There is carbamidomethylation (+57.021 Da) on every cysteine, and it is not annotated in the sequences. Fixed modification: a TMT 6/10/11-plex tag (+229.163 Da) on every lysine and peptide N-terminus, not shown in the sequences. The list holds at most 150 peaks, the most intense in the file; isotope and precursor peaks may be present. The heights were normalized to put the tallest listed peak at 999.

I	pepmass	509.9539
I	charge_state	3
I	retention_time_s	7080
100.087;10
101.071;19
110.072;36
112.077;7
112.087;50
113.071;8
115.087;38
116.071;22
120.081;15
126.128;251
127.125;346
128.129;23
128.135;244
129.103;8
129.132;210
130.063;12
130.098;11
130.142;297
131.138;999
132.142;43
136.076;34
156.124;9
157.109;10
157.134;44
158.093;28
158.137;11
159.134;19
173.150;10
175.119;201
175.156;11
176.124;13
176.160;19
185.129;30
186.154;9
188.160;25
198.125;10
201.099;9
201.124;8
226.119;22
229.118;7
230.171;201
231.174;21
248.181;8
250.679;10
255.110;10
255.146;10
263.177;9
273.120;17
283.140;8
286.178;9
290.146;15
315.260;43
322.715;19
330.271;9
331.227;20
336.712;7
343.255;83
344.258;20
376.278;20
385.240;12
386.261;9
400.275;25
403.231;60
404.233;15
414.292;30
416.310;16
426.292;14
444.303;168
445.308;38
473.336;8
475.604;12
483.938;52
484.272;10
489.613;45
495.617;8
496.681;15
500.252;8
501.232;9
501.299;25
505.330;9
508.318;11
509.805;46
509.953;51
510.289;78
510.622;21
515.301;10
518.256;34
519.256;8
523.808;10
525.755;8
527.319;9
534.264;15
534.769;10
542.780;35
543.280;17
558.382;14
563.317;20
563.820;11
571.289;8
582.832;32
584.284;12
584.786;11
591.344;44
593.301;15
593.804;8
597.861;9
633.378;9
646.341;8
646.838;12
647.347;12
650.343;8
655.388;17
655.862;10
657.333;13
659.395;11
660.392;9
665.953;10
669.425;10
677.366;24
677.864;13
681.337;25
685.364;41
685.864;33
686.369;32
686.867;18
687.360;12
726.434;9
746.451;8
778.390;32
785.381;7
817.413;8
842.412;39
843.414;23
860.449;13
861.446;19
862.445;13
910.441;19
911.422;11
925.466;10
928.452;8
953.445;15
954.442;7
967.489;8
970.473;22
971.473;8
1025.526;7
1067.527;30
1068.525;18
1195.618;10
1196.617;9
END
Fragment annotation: 131.138 tag reporter, 127.125 tag reporter, 130.142 tag reporter, 126.128 tag reporter, 128.135 tag reporter, 129.132 tag reporter, 230.171 intact tag, 175.119 y1, 444.303 b2, 343.255 b1, 510.289 precursor+++ isotope, 403.231 y3, 509.953 precursor+++, 112.087 R-NH3 immonium, 132.142 tag reporter isotope, 315.260 a1, 842.412 y7-NH3, 445.308 b2 isotope, 542.780 y9++, 518.256 y4, 1067.527 y9-NH3, 158.093 y1-NH3, 677.366 b10++, 128.129 tag reporter, 843.414 y7-NH3 isotope, 970.473 y8-NH3, 510.622 precursor+++ 2nd isotope, 231.174 intact tag isotope, 344.258 b1 isotope, 563.317 b8++, 101.071 Q immonium, 1068.525 y9-NH3 isotope, 273.120 y2-NH3, 543.280 y9++ isotope, 416.310 a2, 404.233 y3 isotope, 290.146 y2, 534.264 y9-NH3++, 593.301 y10++, 426.292 b2-H2O, 657.333 y5-NH3, 176.124 y1 isotope, 677.864 b10++ isotope, 563.820 b8++ isotope, 534.769 y9-NH3++ isotope, 157.109 y1-H2O, 501.232 y4-NH3, 726.434 b5, 593.804 y10++ isotope, 283.140 int PQG, 519.256 y4 isotope, 971.473 y8-NH3 isotope, 500.252 y4-H2O
Match: LTPQGQRDLDR [very strong]
Modifications: only the fixed ones; Molecular formula: C61[13C]4H111N20[15N]O21; Calculated mass: 1526.8368 Da; Mass error: +2.0 ppm; Share of listed intensity explained: 72%; Protein: Small ribosomal subunit protein eS19 (Rps19, Q9CZX8); Species: Mus musculus; Neutral mass: 1526.840 Da; Order not shown by the fragments: P3-G5, Q6-R7

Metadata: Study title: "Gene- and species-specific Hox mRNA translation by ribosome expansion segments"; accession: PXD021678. Sample species: Mus musculus. Experimental condition: strain: C3H/10T1/2; material: cell lysate; extract: 4xS1m aptamer RNA pulldown, RNase A eluate. The protease here was trypsin. Peptides were fragmented with HCD and the spectra were recorded on LTQ Orbitrap Elite.